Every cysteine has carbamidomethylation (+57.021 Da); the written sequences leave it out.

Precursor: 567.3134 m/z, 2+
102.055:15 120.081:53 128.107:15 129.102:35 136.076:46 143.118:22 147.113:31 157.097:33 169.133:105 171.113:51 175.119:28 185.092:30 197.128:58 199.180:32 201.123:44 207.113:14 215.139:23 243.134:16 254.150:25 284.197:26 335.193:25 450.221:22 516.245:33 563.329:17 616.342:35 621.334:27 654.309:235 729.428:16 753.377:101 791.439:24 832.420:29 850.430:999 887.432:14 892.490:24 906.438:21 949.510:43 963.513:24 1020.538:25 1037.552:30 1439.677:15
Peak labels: 147.113 -> y1 | 335.193 -> y3 | 450.221 -> y4 | 654.309 -> y6 | 753.377 -> y7 | 850.430 -> y8 | 963.513 -> y9 | 1020.538 -> y10 | 171.113 -> b2 | 284.197 -> b3 | 129.102 -> y1-H2O | 832.420 -> y8-H2O | 143.118 -> a2 | 157.097 -> int. VG | 169.133 -> int. PV-CO | 197.128 -> int. PV | 254.150 -> int. PVG | 516.245 -> int. PVGFD | 120.081 -> Imm-F
Best candidate: LGIPVGFDSTK
Chance of being right: 0.99
Modifications: none | Formula: C52H84N12O16 | Calculated monoisotopic mass: 1132.6128 Da | Precursor error: -0.5 ppm | Intensity explained: 79% | Backbone bonds with an ion: 8 of 10

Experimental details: Species sampled: Nicotiana benthamiana. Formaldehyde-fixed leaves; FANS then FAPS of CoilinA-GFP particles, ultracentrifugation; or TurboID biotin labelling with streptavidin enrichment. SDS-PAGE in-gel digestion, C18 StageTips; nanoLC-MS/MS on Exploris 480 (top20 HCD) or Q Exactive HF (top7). Conditions of this sample: material: leaf nuclear fractions and isolated Cajal bodies; extract: fluorescence-activated sorted nuclei and particles, crosslink reversed; method: label-free, Orbitrap Exploris 480, top20 HCD; pooled peak list. Digestion: trypsin. The software merged each recognised isotope cluster into one peak at charge 1.